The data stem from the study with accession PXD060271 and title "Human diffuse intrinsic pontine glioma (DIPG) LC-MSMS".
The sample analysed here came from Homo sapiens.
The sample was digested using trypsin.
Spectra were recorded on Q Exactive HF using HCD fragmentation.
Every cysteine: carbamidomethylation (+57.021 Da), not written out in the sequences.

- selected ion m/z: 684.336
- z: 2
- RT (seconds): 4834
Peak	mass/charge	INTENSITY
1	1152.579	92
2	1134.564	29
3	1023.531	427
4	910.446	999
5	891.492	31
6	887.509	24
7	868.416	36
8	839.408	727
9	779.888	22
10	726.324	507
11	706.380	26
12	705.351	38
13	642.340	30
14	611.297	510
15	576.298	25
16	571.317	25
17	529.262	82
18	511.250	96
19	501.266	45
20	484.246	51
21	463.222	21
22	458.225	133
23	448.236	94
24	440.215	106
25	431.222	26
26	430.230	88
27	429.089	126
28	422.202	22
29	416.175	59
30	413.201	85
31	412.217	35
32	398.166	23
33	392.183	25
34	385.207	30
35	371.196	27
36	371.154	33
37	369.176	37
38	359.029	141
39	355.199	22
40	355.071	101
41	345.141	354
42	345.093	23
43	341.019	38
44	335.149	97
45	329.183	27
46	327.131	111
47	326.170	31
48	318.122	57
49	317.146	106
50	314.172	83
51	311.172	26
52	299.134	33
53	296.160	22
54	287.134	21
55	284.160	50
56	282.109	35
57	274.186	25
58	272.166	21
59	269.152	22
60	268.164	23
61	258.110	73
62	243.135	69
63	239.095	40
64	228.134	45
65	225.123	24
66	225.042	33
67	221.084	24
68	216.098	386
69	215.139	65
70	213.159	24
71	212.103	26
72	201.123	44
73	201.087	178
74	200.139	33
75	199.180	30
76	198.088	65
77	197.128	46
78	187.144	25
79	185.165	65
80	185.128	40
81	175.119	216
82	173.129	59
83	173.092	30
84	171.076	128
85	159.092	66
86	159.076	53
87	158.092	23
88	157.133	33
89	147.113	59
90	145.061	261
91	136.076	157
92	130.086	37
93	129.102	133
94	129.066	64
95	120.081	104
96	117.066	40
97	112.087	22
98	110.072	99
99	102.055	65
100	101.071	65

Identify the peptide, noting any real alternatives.
#1 SGAELALDYLCR (99%)

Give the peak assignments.
  101.07 internal GA-CO
  102.06 imm E
  112.09 imm R-NH3
  117.07 a2
  129.07 internal GA
  136.08 imm Y
  145.06 b2
  157.13 internal LA-CO
  158.09 y1-NH3
  173.09 internal AE-CO
  175.12 y1
  185.13 internal LA
  198.09 b3-H2O
  201.09 internal AE
  215.14 internal EL-CO
  216.10 b3
  225.12 internal EL-H2O
  243.14 internal EL
  258.11 internal GAE
  296.16 internal AEL-H2O
  314.17 internal AEL
  317.15 a4
  318.12 y2-NH3
  327.13 b4-H2O
  335.15 y2
  345.14 b4
  385.21 internal AELA
  392.18 internal LDY
  430.23 a5
  440.22 b5-H2O
  448.24 y3
  458.23 b5
  463.22 internal ALDY
  501.27 a6
  511.25 b6-H2O
  529.26 b6
  611.30 y4
  642.34 b7
  726.32 y5
  839.41 y6
  910.45 y7
  1023.53 y8
  1134.56 y9-H2O
  1152.58 y9

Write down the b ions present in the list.
b2, b3, b4, b5, b6 and b7.